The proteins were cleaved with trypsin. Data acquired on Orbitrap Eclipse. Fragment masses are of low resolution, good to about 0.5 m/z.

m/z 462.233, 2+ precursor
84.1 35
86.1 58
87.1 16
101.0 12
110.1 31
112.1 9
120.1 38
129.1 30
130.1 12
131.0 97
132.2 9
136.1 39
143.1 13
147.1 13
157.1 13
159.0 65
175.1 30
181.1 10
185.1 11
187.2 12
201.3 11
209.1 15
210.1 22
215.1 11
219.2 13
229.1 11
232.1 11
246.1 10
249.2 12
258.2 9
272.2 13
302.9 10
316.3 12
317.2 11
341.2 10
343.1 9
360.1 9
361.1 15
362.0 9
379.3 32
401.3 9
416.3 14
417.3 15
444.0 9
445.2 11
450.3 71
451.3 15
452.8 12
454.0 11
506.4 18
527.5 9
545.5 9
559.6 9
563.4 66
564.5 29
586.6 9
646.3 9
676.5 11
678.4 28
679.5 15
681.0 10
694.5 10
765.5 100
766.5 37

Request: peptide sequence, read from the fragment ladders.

The precursor ion (m/z 462.233, charge 2+) has a neutral mass of 922.451 Da.

Reading the y ions from the C-terminus, with water plus a proton (19.018) as the start:
y1 175.1: +156.1 = R
y2 232.1: +57.0 = G
y3 379.3: +147.2 = F
y4 450.3: +71.0 = A
y5 563.4: +113.1 = L/I
y6 678.4: +115.0 = D
y7 765.5: +87.1 = S
How far from the last y ion to MH+? 158.0 = possibly A + S, or G + T

b ladder from the N-terminus, baseline proton = 1.007:
b2 159.0: +158.0 = possibly A + S, or G + T
b3 246.1: +87.1 = S

Combined: (158.0 Da)SDLAFGR. These steps give only the mass of each gap. L stands for leucine or isoleucine, which have the same mass.

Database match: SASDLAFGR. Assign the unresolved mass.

158.0 = SA (calculated 158.069)
Peptide mass: 922.451 Da (calculated).

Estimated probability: 0.99
Peak labels:
y_7	765.5
a_2	131.0
y_4	450.3
y_5	563.4
b_2	159.0
imm. L/I	86.1
imm. F	120.1
y_7 13C	766.5
y_3	379.3
y_1	175.1
y_5 13C	564.5
y_6	678.4
y_4 13C	451.3
y_6 13C	679.5
y_1-H2O	157.1
y_2-NH3	215.1
y_2	232.1
b_3	246.1